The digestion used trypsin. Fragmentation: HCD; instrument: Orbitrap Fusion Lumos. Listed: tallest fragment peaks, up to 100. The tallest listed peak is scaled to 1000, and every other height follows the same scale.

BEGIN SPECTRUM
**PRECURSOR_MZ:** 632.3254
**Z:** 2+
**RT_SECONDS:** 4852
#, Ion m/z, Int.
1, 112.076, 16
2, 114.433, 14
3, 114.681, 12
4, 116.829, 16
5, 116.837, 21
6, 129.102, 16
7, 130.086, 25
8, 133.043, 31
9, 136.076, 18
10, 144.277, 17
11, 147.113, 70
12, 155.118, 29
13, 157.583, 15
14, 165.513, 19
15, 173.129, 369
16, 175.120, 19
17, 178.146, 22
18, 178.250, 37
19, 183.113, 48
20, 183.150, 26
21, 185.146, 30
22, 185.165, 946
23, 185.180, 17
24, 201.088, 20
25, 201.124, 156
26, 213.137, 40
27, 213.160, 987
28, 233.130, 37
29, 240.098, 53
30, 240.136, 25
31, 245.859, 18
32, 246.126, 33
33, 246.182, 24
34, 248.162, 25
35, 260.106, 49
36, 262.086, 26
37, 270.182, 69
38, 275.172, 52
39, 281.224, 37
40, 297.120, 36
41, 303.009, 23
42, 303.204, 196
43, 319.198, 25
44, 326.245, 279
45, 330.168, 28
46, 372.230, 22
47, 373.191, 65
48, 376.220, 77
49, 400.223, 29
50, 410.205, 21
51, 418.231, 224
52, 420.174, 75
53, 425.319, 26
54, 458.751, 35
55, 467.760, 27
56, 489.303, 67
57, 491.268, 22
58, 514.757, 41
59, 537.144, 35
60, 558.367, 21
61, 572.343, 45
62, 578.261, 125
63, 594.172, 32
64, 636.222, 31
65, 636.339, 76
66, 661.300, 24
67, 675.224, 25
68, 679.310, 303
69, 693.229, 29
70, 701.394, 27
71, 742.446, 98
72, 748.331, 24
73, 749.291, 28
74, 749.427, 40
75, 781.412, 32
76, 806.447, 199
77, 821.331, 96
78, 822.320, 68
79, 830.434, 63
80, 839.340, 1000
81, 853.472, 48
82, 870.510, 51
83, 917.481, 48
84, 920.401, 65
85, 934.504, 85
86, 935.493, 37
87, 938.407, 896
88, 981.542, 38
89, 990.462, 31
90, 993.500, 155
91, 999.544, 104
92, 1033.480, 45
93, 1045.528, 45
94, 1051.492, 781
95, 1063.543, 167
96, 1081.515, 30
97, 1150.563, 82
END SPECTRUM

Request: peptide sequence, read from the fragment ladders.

Neutral mass 1262.636 Da (precursor m/z 632.3254, 2+).

y series, read from the C-terminus, beginning at water plus a proton (19.018):
y1 147.113: +128.095 = K
y2 246.182: +99.069 = V
y3 303.204: +57.022 = G
y4 418.231: +115.027 = tentatively D
y5 578.261: +160.030 = C(+57.02)
y6 679.310: +101.049 = T
y7 839.340: +160.030 = C(+57.02)
y8 938.407: +99.067 = V
y9 1051.492: +113.085 = L/I
y10 1150.563: +99.071 = V
From the last y ion up to MH+: 113.08 = L/I

b series from the N-terminal end, starting value H+ (1.007):
b2 213.160: +212.153 = tentatively L/I + V, order unknown
b3 326.245: +113.085 = L/I

From these steps alone: LVLVC(cam)TC(cam)<gap 115.027>GVK. L = Leu or Ile.

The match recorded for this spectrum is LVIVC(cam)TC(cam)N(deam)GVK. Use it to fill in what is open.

- N(deam): calculated 115.027, observed 115.027
Peptide mass: 1262.636 Da (calculated).

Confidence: very strong
Matched peaks:
129.102 y1-H2O
130.086 y1-NH3
133.043 imm C(cam)
147.113 y1
185.165 a2
213.160 b2
246.182 y2
260.106 int(VC(cam))
262.086 int(C(cam)T)
303.204 y3
326.245 b3
373.191 int(IVC(cam))
400.223 y4-H2O
418.231 y4
420.174 y7(2+)
537.144 int(C(cam)TC(cam)N(deam))
578.261 y5
661.300 y6-H2O
679.310 y6
821.331 y7-H2O
822.320 y7-NH3
839.340 y7
920.401 y8-H2O
938.407 y8
1033.480 y9-H2O
1051.492 y9
1150.563 y10